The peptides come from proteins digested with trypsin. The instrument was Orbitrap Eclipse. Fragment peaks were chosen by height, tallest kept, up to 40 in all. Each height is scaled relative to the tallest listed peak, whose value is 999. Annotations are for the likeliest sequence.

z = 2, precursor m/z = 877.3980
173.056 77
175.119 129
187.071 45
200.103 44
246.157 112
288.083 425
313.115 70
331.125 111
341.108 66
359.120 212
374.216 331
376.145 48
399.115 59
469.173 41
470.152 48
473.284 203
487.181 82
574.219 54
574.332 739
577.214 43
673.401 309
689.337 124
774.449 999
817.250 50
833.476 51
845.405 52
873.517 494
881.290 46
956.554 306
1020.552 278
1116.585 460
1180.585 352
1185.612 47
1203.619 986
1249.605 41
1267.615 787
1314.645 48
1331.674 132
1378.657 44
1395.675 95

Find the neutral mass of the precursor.
It is 1752.781 Da, since (m/z − 1.00728) × 2 gives that value.

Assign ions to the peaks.
175.119 = y1 +R, 246.157 = y2 +A, 374.216 = y3 +Q, 473.284 = y4 +V, 574.332 = y5 +T, 673.401 = y6 +V, 774.449 = y7 +T, 873.517 = y8 +V, 1020.552 = y9 +M[Oxidation], 1180.585 = y10 +C[Carbamidomethyl], 1267.615 = y11 +S, 1395.675 = y12 +Q, 173.056 = b2 +GD, 288.083 = b3 +D, 359.120 = b4 +A, 487.181 = b5 +Q, 956.554 = y9-CH4SO, 1116.585 = y10-CH4SO, 1203.619 = y11-CH4SO, 1249.605 = y11-H2O, 1331.674 = y12-CH4SO, 1378.657 = y12-NH3, 689.337 = y12-H2O^2, 341.108 = b4-H2O, 469.173 = b5-H2O, 470.152 = b5-NH3, 331.125 = a4, 187.071 = int DA, 200.103 = int AQ

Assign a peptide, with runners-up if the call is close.
GDDAQSC[Carbamidomethyl]M[Oxidation]VTVTVQAR
ID confidence: high